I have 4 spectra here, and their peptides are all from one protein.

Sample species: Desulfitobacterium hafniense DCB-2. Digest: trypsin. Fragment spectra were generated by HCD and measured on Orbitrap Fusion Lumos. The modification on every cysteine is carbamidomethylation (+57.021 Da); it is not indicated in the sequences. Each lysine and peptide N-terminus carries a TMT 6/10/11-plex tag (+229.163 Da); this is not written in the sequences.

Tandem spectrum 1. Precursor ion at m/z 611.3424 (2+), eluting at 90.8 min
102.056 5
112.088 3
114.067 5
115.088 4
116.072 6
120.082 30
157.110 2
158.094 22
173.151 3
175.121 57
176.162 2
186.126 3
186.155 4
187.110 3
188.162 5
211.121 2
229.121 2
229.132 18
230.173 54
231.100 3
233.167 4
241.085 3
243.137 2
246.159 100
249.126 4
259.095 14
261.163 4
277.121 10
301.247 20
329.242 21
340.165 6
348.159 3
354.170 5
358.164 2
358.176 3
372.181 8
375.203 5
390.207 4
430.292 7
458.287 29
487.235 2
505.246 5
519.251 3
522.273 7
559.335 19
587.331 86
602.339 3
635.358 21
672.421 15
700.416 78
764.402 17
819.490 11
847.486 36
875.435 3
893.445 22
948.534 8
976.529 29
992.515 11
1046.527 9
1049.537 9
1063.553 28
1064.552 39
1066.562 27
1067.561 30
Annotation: y1 +R 175.121 | y2 +A 246.159 | y3 +E 375.203 | y4 +F 522.273 | y5 +L 635.358 | y6 +E 764.402 | y7 +E 893.445 | b1 +V 329.242 | b2 +E 458.287 | b3 +E 587.331 | b4 +L 700.416 | b5 +F 847.486 | b6 +E 976.529 | y1-H2O 157.110 | y1-NH3 158.094 | y2-NH3 229.132 | y3-NH3 358.176 | y4-NH3 505.246 | y7-H2O 875.435 | a1 301.247 | a2 430.292 | a3 559.335 | a4 672.421 | a5 819.490 | a6 948.534 | precursor-H2O^2 602.339 | internal EE-CO 231.100 | internal LF-CO 233.167 | internal EE-H2O 241.085 | internal EL 243.137 | internal FE-CO 249.126 | internal EE 259.095 | internal LF 261.163 | internal FE 277.121 | internal FEA 348.159 | internal EEL-H2O 354.170 | internal EEL 372.181 | internal ELF 390.207 | internal EELF 519.251 | imm E 102.056 | imm R-NH3 112.088 | imm F 120.082 | intact tag 230.173
Assignment: VEELFEAR
Conf.: 99%

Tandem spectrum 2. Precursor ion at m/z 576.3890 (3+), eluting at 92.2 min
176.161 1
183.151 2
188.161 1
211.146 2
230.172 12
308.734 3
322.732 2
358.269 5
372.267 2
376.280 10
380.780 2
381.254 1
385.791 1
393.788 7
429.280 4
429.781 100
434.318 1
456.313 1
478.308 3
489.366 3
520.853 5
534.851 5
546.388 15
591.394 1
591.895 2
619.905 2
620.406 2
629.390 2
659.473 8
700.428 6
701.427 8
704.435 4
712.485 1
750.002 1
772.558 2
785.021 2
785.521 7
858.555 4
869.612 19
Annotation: y1 +K 376.280 | y2 +L 489.366 | y3 +G 546.388 | y4 +L 659.473 | y5 +L 772.558 | y6 +P 869.612 | b2^2 +GK 322.732 | b3^2 +V 372.267 | b4 +D 858.555 | b4^2 429.781 | b5^2 +P 478.308 | b6^2 +L 534.851 | b7^2 +L 591.394 | b8^2 +G 619.905 | y1-H2O 358.269 | internal PL-CO 183.151 | internal PL 211.146 | internal PLLG 381.254 | intact tag 230.172 | b7^2 isotope 591.895 | b8^2 isotope 620.406
Assignment: GKVDPLLGLK
Conf.: 99%

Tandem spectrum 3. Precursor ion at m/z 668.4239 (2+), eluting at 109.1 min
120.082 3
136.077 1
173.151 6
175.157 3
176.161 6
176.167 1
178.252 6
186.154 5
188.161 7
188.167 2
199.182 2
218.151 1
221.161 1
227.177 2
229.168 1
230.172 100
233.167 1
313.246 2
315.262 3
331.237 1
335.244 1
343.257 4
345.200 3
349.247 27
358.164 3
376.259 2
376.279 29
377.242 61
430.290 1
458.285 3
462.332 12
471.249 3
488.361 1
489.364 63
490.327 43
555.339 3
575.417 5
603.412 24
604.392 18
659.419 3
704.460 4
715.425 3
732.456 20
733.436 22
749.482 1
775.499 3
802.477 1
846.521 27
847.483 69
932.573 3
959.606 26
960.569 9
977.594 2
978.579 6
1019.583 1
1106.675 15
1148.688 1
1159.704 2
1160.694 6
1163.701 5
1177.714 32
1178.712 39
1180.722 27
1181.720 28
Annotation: y1 +K 376.279 | y2 +L 489.364 | y3 +D 604.392 | y4 +E 733.436 | y5 +L 846.521 | y6 +L 959.606 | b1 +F 377.242 | b2 +L 490.327 | b3 +L 603.412 | b4 +E 732.456 | b5 +D 847.483 | b6 +L 960.569 | y4-H2O 715.425 | a1 349.247 | a2 462.332 | a3 575.417 | a4 704.460 | a6 932.573 | precursor-H2O^2 659.419 | internal LL-CO 199.182 | internal LL 227.177 | internal LED 358.164 | internal LLED 471.249 | imm F 120.082 | intact tag 230.172
Assignment: FLLEDLK
Conf.: 99%

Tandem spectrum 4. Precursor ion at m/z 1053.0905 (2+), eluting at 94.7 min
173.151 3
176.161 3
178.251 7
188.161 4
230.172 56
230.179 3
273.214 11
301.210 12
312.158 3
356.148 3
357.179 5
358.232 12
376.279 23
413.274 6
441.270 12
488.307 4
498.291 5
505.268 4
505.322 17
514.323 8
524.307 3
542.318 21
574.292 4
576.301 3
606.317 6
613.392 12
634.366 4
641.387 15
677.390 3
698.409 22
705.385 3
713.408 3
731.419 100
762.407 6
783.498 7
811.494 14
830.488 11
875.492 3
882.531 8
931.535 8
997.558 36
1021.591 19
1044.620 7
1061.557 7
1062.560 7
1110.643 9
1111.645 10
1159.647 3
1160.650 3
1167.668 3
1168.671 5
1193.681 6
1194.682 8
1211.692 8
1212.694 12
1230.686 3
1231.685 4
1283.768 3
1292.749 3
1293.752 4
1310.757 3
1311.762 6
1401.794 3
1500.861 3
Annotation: y1 +K 376.279 | y2 +E 505.322 | y3 +E 634.366 | y4 +P 731.419 | y5 +V 830.488 | y6 +T 931.535 | y7 +I 1044.620 | y8 +D 1159.647 | y9 +A 1230.686 | b1 +A 301.210 | b2 +G 358.232 | b3 +M(ox) 505.268 | b4 +T 606.317 | b5 +V 705.385 | b6 +G 762.407 | b7 +L 875.492 | b9 +AD 1061.557 | y4-H2O 713.408 | b3-CH4SO 441.270 | b4-CH4SO 542.318 | b5-CH4SO 641.387 | b6-CH4SO 698.409 | b7-CH4SO 811.494 | b8-CH4SO 882.531 | b9-CH4SO 997.558 | b10-CH4SO 1110.643 | b11-CH4SO 1211.692 | b12-CH4SO 1310.757 | a1 273.214 | a5 677.390 | internal PEE 356.148 | internal GLAD 357.179 | intact tag 230.172 | b9 isotope 1062.560 | b10-CH4SO isotope 1111.645 | y8 isotope 1160.650 | b11-CH4SO isotope 1212.694 | y9 isotope 1231.685
Assignment: AGM(ox)TVGLADITVPEEK
Conf.: 99%

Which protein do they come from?
DNA-directed RNA polymerase subunit beta' (rpoC, Q250N9).

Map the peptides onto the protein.
AGMTVGLADITVPEEK (616-631), FLLEDLK (809-815), VEELFEAR (917-924), GKVDPLLGLK (1113-1122).

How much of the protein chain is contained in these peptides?
4% of the protein: 41 of 1161 residues.